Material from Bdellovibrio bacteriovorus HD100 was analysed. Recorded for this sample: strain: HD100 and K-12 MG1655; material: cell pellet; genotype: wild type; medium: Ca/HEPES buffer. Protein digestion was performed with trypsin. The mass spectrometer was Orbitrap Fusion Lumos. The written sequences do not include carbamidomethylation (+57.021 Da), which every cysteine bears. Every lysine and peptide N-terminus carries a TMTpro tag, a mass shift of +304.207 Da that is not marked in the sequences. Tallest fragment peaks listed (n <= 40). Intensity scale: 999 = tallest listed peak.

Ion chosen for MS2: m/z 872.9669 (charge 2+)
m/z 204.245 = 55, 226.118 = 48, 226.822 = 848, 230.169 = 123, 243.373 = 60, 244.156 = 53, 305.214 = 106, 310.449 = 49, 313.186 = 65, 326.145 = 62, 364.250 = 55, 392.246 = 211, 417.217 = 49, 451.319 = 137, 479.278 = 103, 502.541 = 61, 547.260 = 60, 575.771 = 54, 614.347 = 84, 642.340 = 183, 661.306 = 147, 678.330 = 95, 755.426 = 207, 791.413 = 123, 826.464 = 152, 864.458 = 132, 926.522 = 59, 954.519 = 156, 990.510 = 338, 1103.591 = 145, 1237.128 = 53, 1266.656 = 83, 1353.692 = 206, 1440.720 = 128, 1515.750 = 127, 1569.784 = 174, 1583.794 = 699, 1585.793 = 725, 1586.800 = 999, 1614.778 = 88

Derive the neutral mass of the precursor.
Using (m/z − 1.00728) × 2, the mass is 1743.919 Da.

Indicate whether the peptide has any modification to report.
None.

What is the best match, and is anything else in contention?
SSYIAQINFGGQR (prob. 99%)

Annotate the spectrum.
417.217 = y4, 678.330 = y6, 791.413 = y7, 990.510 = y9, 1103.591 = y10, 1266.656 = y11, 1353.692 = y12, 392.246 = b1, 479.278 = b2, 642.340 = b3, 755.426 = b4, 826.464 = b5, 954.519 = b6, 547.260 = y5-NH3, 661.306 = y6-NH3, 364.250 = a1, 614.347 = a3, 926.522 = a6, 864.458 = p-NH3 2+, 313.186 = internal-IAQ, 305.214 = tag ion

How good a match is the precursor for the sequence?
The mass error is -2.1 ppm, as the calculated m/z is 872.9687.

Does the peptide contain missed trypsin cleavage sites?
No site was missed.

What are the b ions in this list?
b1, b2, b3, b4, b5 and b6.

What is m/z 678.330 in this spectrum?
It is y6 at m/z 678.330: the last 6 residues (NFGGQR), charge 1+.